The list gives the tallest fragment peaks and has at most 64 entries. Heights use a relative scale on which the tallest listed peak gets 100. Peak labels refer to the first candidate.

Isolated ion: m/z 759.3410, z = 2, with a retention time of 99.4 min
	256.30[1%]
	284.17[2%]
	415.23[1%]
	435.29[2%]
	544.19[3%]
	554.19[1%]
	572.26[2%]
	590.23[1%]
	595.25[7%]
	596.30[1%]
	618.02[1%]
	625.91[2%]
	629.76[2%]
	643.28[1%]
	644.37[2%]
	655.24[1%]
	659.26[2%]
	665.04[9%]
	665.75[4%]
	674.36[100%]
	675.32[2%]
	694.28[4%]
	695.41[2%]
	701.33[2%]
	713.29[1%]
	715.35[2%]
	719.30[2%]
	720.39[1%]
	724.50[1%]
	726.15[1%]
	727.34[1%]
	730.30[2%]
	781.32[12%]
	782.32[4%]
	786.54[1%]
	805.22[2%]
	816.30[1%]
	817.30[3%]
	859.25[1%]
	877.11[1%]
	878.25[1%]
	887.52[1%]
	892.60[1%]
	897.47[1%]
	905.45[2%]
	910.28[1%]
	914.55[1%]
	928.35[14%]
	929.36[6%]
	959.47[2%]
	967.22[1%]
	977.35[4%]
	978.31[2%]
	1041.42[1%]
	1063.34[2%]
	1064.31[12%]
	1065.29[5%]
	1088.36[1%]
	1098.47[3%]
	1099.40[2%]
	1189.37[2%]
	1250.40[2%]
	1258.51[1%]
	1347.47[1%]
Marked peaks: y4 (544.19); y6 (730.30); y7 (817.30); y8 (977.35); y9 (1064.31); y11^2 (674.36); y11-18^2 (665.04); y8 M+1 (978.31); y9 M+1 (1065.29)
Peptide call: GLPWSC[+57.0215]SADEVMR[+10.0083]
Est. probability: 0.99
Competing matches: n/a
Modifications: carbamidomethylation on C6 and a heavy SILAC label on R13
Chemical formula: C57[13C]6H98N14[15N]4O21S2
Intensity explained: 53%
Cleavages seen: 6 of 12
Protein match: Heterogeneous nuclear ribonucleoprotein H2 (HNRNPH2, P55795)
Residues whose order the peaks leave open: G1-L2, P3-W4, A8-D9, E10-R13

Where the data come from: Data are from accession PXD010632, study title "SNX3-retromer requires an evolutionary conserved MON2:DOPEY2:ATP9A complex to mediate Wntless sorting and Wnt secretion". The specimen is from Homo sapiens. Conditions of this sample: strain: RPE-1; material: cell lysate; extract: GFP nanotrap immunoprecipitation; silac channels: GFP (light), GFP-SNX3 (medium), GFP-SNX12 (heavy). The digestion used trypsin. Spectra were recorded on LTQ Orbitrap Velos using CID fragmentation. Low-resolution MS/MS; allow 0.5 m/z on fragment masses.